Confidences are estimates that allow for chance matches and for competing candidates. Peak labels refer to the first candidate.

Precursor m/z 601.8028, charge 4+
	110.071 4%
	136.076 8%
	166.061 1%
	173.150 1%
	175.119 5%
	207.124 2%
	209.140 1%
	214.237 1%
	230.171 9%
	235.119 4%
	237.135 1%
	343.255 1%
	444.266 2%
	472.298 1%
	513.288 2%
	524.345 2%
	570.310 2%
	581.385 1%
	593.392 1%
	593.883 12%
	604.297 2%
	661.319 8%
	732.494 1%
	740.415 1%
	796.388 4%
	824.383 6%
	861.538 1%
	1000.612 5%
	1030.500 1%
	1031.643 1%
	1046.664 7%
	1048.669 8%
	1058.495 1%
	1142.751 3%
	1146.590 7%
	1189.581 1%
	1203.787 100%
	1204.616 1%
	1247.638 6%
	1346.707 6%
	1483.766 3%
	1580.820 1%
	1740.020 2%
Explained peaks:
175.119: y1+ +R
1146.590: y7+
1247.638: y8+ +T
1346.707: y9+ +V
1483.766: y10+ +H
1580.820: y11+ +P
444.266: b2+ +[TMT6plex]-VD
604.297: b3+ +C[Carbamidomethyl]
661.319: b4+ +G
824.383: b5+ +Y
1058.495: b7+ +PH
796.388: a5+
1030.500: a7+
110.071: Imm-H
136.076: Imm-Y
230.171: tag ion
ID: [TMT6plex]-VDC[Carbamidomethyl]GYPHVTPK[TMT6plex]EC[Carbamidomethyl]NNR [almost certain, 99%]
PTMs: a TMT 6/10/11-plex tag on the N-terminus, carbamidomethylation on C3, a TMT 6/10/11-plex tag on K11 and carbamidomethylation on C13
Monoisotopic mass: 2403.1829 Da
Explained intensity: 30%
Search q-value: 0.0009
Taxon: Homo sapiens
Precursor neutral mass: 2403.182 Da

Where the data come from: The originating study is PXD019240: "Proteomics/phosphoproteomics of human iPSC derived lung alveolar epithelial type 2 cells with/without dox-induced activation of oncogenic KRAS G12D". Origin (species): Homo sapiens. The sample: strain: iPSC line with NKX2-1 GFP and SFTPC tdTomato reporters; material: iPSC-derived alveolar epithelial type 2 cells; genotype: doxycycline-inducible KRAS G12D in AAVS1; extract: whole proteome; tmt mix: doxycycline vs vehicle. Proteolytic enzyme: trypsin. What were the spectra measured on? Q Exactive HF-X. Fragment peaks have been charge-reduced to 1+ wherever their charge could be determined.